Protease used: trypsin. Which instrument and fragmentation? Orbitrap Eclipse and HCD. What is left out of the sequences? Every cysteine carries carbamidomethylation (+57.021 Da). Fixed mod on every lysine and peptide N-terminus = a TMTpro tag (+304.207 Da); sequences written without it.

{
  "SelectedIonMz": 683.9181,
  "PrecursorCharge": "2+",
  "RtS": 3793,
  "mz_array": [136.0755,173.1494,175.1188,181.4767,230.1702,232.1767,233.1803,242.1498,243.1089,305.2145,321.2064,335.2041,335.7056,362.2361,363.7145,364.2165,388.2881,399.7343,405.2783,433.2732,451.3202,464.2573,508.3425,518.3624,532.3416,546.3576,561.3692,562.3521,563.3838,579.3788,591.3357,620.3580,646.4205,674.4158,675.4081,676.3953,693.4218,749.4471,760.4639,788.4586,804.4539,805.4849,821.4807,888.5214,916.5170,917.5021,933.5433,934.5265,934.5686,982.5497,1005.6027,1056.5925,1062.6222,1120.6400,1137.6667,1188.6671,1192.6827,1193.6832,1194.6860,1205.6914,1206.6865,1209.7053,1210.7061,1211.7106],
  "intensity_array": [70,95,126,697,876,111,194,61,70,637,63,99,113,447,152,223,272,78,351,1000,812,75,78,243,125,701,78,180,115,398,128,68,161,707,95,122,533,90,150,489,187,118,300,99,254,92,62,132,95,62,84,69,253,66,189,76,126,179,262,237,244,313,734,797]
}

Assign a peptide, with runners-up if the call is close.
GALQNQK
Confidence in the match: 99%

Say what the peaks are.
433.2732 is b2+, 451.3202 is y1+, 674.4158 is b4+, 546.3576 is b3+, 305.2145 is cleaved tag, 693.4218 is y3+, 788.4586 is b5+, 362.2361 is b1+, 579.3788 is y2+, 405.2783 is a2+, 821.4807 is y4+, 916.5170 is b6+, 518.3624 is a3+, 804.4539 is y4-NH3+, 562.3521 is y2-NH3+, 646.4205 is a4+, 760.4639 is a5+, 676.3953 is y3-NH3+, 888.5214 is a6+, 675.4081 is precursor-NH3++, 934.5686 is y5+, 1005.6027 is y6+, 561.3692 is y2-H2O+, 243.1089 is internal-QN, 242.1498 is internal-LQ

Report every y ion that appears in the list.
y1, y2, y3, y4, y5 and y6.